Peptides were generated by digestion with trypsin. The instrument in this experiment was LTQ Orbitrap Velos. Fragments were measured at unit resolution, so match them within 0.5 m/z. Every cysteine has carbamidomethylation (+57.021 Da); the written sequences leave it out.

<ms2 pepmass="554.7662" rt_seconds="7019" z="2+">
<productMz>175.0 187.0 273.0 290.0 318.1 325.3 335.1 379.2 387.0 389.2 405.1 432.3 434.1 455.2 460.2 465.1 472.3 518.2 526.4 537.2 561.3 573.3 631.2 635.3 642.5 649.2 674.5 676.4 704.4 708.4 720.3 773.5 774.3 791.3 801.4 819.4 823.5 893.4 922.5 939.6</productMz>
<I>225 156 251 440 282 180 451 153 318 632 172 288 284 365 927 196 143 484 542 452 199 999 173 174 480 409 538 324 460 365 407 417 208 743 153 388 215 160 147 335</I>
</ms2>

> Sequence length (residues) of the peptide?
Residue count: 10.

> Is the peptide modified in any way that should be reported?
The answer is no.

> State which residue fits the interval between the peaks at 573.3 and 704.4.
Gap: 131.1 | Match: methionine (M) | Residue mass: 131.0

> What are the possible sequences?
DAMSMLAVDR
Confidence: 99%

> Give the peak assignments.
ion	m/z
y1	175.0
b2	187.0
y2-17	273.0
y2 or a3	290.0
b3	318.1
b4-18	387.0
y3	389.2
b4	405.1
y4	460.2
y5	573.3
b6-18	631.2
b6	649.2
y6	704.4
b7	720.3
y7	791.3
b8-18	801.4
b8	819.4
y8	922.5

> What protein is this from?
Adenine aminohydrolase (AAH, Q4JGM1), residues 225 to 234.

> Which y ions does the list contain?
y1, y3, y4, y5, y6, y7 and y8.